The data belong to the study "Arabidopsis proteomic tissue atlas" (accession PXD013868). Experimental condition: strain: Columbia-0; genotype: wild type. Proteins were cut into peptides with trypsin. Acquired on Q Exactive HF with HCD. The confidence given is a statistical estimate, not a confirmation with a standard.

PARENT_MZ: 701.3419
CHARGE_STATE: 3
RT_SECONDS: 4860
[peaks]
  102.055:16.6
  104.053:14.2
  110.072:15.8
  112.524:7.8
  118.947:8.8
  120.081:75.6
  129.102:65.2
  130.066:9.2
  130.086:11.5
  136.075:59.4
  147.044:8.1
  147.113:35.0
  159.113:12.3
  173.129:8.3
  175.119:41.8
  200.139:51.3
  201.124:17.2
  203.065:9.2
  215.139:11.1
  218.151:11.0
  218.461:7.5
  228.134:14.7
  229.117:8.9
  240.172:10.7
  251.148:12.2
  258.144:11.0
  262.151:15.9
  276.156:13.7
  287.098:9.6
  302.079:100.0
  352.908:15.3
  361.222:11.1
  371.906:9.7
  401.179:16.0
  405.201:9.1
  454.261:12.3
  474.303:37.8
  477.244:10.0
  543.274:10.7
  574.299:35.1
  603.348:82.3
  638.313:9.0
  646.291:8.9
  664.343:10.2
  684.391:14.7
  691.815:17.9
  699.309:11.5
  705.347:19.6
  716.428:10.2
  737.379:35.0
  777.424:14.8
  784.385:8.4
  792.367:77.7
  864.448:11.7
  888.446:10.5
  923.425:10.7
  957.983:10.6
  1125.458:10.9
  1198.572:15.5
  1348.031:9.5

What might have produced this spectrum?
NLEGHLLSLDSMSSQDVEK
Assignment confidence: 99%

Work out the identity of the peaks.
immonium E at 102.055, immonium M at 104.053, immonium H at 110.072, y1-H2O at 129.102, y2-NH3 2+ at 130.066, y1-NH3 at 130.086, y1 at 147.113, a2 at 200.139, b2 at 228.134, y2-H2O at 258.144, y2 at 276.156, b6 at 664.343, y6 at 705.347, b7 at 777.424, y7 at 792.367, b8 at 864.448, y8 at 923.425, y10 at 1125.458

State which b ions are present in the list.
b2, b6, b7 and b8.

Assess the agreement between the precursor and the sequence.
Taking 701.3405 as the calculated m/z, the error equals +2.0 ppm.